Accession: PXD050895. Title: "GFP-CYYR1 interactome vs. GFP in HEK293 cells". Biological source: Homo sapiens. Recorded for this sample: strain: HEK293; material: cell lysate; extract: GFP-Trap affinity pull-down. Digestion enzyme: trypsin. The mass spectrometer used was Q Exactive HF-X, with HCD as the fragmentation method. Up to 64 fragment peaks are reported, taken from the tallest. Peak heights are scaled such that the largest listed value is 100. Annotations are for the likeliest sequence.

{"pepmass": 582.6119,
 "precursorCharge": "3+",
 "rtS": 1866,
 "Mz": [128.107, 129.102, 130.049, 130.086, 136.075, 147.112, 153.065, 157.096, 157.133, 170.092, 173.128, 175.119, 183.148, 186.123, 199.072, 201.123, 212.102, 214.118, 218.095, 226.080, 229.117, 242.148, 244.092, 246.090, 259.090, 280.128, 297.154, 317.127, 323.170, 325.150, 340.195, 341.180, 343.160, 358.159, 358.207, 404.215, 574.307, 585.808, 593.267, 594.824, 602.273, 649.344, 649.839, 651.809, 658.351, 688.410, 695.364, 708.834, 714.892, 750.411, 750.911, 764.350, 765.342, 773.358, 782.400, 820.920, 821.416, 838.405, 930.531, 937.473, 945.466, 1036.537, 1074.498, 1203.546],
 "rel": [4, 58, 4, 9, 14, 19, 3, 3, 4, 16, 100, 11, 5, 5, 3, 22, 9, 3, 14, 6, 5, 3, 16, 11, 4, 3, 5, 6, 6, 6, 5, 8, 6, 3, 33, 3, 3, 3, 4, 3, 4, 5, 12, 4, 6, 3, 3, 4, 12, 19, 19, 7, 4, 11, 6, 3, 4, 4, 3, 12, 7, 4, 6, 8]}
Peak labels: 147.112 -> y1 +K, 404.215 -> y3 +QE, 695.364 -> y5 +YK, 782.400 -> y6 +S, 945.466 -> y7 +Y, 1074.498 -> y8 +E, 1203.546 -> y9 +E, 602.273 -> y9^2+, 651.809 -> y10^2+ +V, 708.834 -> y11^2+ +N, 773.358 -> y12^2+ +E, 201.123 -> b2 +TV, 129.102 -> y1-18, 130.086 -> y1-17, 593.267 -> y9-18^2+, 764.350 -> y12-18^2+, 173.128 -> a2, 325.150 -> internal-VEN-18, 343.160 -> internal-VEN, 358.159 -> internal-VEE, 136.075 -> Imm-Y
Peptide: TVENVEEYSYKQEK
Assignment confidence: confident
Modified residues: none | Calculated monoisotopic mass: 1744.8156 Da | Error: -1.0 ppm | Share of listed intensity explained: 49% | From protein: Mitogen-activated protein kinase kinase kinase 4 (MAP3K4, Q9Y6R4) | Taxon: Homo sapiens | Order not fixed by the main ion series: T1-V2, Y10-K11, Q12-E13